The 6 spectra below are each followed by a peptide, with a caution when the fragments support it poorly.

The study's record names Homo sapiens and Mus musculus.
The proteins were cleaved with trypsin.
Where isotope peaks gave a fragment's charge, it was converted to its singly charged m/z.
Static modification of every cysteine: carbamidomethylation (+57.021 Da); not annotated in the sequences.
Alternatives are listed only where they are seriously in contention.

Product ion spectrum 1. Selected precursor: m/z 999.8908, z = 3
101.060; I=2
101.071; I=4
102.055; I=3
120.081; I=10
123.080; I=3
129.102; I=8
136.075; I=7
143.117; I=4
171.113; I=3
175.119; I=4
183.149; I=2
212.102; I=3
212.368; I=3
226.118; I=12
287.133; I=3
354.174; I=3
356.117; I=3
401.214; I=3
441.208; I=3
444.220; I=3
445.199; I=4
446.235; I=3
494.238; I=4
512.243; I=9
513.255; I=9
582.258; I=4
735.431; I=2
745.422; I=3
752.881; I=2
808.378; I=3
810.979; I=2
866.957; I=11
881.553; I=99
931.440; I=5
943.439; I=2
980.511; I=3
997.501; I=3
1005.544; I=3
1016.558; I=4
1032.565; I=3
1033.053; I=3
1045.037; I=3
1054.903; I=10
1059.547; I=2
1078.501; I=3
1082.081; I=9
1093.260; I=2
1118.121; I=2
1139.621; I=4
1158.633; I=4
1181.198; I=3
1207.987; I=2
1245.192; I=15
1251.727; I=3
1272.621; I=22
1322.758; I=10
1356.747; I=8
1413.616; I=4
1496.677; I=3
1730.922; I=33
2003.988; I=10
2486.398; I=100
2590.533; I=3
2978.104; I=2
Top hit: unassigned

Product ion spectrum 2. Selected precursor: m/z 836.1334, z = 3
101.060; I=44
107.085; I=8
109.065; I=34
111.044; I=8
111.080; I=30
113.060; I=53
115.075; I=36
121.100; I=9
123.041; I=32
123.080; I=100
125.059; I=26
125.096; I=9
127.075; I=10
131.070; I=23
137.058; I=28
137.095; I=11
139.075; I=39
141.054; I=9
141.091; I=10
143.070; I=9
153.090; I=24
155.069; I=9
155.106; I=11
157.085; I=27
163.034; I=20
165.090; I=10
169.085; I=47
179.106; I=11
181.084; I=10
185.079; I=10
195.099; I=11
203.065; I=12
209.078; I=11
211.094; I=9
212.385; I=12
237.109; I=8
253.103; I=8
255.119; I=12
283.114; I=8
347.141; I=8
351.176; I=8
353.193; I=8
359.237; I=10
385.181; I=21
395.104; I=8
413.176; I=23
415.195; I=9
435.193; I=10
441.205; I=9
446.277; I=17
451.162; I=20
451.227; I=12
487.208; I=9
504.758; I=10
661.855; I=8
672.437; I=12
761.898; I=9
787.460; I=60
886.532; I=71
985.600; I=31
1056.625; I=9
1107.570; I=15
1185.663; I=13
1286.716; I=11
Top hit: none found

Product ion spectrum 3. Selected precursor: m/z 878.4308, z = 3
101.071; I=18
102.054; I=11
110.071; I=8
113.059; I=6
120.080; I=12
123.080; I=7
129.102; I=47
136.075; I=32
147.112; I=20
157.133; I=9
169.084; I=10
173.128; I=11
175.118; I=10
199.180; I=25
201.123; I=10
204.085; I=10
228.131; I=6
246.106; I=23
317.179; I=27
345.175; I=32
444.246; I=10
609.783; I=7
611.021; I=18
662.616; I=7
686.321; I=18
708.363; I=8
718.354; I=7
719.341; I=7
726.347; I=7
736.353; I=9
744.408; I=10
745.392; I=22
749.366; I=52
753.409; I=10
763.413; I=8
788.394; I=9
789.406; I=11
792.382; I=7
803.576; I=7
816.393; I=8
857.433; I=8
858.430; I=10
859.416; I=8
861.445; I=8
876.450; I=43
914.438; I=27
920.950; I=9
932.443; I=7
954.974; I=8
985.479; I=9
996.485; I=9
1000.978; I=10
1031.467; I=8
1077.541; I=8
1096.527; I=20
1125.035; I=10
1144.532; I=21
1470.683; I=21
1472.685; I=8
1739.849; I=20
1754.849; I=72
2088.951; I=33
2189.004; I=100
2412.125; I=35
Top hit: TSGVVTSCTGVLPQLSM(ox)VKYNCSK as its M+1 isotope
Confidence in the match: 0.90
Explained peaks: {"imm(Q)": 101.071, "y1-H2O": 129.102, "imm(Y)": 136.075, "y1": 147.112, "b3": 246.106, "a4": 317.179, "b4": 345.175, "b5": 444.246, "y13++": 792.382, "y15-H2O++": 861.445, "y16++": 920.950, "y17++": 1000.978, "b11-H2O": 1031.467, "y20++": 1144.532, "y12": 1470.683, "y15": 1739.849, "y19": 2189.004}

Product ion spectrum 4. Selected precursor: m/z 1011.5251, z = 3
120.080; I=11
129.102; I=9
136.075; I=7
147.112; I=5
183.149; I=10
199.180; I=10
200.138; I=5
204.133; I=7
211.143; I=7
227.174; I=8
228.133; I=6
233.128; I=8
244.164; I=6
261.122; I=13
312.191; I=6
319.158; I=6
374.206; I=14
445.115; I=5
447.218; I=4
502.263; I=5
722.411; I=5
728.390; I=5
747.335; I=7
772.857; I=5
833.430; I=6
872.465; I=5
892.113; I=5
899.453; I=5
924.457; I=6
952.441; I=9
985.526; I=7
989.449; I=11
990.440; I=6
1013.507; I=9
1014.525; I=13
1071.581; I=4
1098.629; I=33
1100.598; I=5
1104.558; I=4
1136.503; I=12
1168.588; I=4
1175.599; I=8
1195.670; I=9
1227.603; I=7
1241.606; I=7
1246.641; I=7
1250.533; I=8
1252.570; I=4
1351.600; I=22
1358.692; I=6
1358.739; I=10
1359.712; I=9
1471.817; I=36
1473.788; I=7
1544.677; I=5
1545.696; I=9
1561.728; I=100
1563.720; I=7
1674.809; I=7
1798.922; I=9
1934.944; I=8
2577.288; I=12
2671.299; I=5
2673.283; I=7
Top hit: LLGW(diox)IQNKIPYLPITNFNQNWQDGK
Confidence in the match: 0.85
Explained peaks: {"imm(F)": 120.080, "y1-H2O": 129.102, "imm(Y)": 136.075, "y1": 147.112, "int. IP-CO": 183.149, "a2": 199.180, "y2": 204.133, "int. IP": 211.143, "b2": 227.174, "int. PY-CO": 233.128, "int. PY": 261.122, "int. PIT": 312.191, "y3": 319.158, "int. IPY": 374.206, "y4": 447.218, "b4": 502.263, "y6": 747.335, "y13-NH3++": 772.857, "b8": 985.526, "y8": 989.449, "b9": 1098.629, "y9": 1136.503, "b10": 1195.670, "y10": 1250.533, "y11": 1351.600, "b11": 1358.739, "b12": 1471.817, "y13": 1561.728, "y14": 1674.809, "y16": 1934.944}

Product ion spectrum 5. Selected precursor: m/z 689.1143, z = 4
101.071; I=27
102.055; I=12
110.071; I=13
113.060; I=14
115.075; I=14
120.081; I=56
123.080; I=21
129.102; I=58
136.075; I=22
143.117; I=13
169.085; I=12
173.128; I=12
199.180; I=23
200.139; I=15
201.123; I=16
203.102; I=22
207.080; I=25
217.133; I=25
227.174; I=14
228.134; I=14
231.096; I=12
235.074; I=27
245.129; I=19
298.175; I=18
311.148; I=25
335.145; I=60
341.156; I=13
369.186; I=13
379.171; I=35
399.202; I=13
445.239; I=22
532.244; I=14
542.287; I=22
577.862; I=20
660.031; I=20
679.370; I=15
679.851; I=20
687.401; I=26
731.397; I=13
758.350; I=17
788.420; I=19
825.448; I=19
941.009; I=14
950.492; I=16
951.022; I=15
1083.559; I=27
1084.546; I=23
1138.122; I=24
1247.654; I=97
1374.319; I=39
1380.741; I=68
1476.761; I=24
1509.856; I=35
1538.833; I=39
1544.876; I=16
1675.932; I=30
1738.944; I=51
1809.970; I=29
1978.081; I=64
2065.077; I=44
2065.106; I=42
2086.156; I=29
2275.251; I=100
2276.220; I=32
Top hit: none found

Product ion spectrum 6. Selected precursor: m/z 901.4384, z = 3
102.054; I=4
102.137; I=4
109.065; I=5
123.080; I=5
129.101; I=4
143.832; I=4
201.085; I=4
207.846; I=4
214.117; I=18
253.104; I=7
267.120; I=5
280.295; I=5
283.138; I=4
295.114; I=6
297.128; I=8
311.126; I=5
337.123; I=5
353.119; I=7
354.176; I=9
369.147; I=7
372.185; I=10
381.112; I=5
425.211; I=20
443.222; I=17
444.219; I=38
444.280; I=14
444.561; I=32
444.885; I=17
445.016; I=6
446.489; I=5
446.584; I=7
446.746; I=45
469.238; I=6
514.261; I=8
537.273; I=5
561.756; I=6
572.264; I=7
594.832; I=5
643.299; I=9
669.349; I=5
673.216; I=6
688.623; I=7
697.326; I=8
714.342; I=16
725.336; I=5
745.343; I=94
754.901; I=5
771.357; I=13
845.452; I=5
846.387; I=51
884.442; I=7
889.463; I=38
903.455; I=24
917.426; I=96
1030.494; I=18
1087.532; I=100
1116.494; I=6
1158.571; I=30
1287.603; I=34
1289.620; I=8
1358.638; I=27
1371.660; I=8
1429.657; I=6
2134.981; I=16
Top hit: QEEEARRAAAASAAEAGIATPGTEGER as its M+3 isotope
Confidence in the match: 0.90
Explained peaks: {"imm(E)": 102.054, "int. EA": 201.085, "int. AAA": 214.117, "y7": 745.343, "b15++": 771.357, "y8": 846.387, "y9": 917.426, "y10": 1030.494, "y11": 1087.532, "y12": 1158.571, "y13": 1287.603, "y14": 1358.638, "y15": 1429.657}